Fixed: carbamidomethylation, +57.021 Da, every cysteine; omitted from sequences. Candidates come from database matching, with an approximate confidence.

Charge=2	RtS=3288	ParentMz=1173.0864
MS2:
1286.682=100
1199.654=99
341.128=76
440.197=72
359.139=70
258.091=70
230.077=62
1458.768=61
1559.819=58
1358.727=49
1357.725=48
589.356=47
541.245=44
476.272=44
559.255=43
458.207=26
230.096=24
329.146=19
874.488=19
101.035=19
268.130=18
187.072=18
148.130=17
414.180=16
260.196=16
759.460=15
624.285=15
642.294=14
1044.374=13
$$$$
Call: [Carbamyl]-GEVPCTVTTASPLDDAVLSELK (confidence 0.70)
Neutral mass: 2344.158 Da
Marked peaks:
b1: 101.035
DA internal: 187.072
b2: 230.077
PC-CO internal: 230.096
PC internal: 258.091
y2: 260.196
b3: 329.146
PCT-H2O internal: 341.128
PCT internal: 359.139
VPCT internal: 458.207
y4: 476.272
PCTVT internal: 559.255
y5: 589.356
y7: 759.460
y8: 874.488
y11: 1199.654
y12: 1286.682
y13: 1357.725
y13 iso1: 1358.727
y14: 1458.768
y15: 1559.819

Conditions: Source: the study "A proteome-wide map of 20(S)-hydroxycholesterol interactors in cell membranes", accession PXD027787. Species sampled: Mus musculus. The sample: strain: NIH3T3; material: cell lysate; extract: biotinylated 20(S)-hydroxycholesterol probe pulldown. The digestion used trypsin. For these spectra the fragmentation method was HCD.